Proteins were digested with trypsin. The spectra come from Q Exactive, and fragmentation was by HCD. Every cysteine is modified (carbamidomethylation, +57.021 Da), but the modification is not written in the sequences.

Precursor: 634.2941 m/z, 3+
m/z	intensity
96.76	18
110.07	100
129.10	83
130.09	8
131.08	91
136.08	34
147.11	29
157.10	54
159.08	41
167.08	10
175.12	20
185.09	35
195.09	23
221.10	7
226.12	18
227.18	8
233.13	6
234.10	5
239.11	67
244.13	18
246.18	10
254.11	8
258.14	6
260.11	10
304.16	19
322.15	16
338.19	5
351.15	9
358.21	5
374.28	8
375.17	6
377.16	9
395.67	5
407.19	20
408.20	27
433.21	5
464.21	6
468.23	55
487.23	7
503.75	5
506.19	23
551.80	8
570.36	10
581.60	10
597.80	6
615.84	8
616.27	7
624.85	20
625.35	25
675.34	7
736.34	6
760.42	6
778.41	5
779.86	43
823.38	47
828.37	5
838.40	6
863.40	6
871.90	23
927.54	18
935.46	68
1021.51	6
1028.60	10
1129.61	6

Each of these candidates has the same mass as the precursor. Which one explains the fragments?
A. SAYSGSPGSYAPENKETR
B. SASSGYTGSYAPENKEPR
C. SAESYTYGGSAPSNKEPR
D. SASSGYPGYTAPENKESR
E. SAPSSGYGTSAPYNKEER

SAPSSGYGTSAPYNKEER, listed as E. For the b and y ions, the match counts are 4 for A, 3 for B, 3 for C, 4 for D and 14 for E.

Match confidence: high
Fragment annotation:
* 131.08 = a2
* 935.46 = y7
* 468.23 = y7++
* 823.38 = y15++
* 779.86 = y14++
* 159.08 = b2
* 136.08 = immonium Y
* 871.90 = y16++
* 175.12 = y1
* 304.16 = y2
* 581.60 = y16+++
* 675.34 = y5
* 838.40 = y6
* 375.17 = int PYN
* 863.40 = y16-NH3++
* 597.80 = y10++
* 736.34 = y13++
* 433.21 = y3
* 503.75 = y8++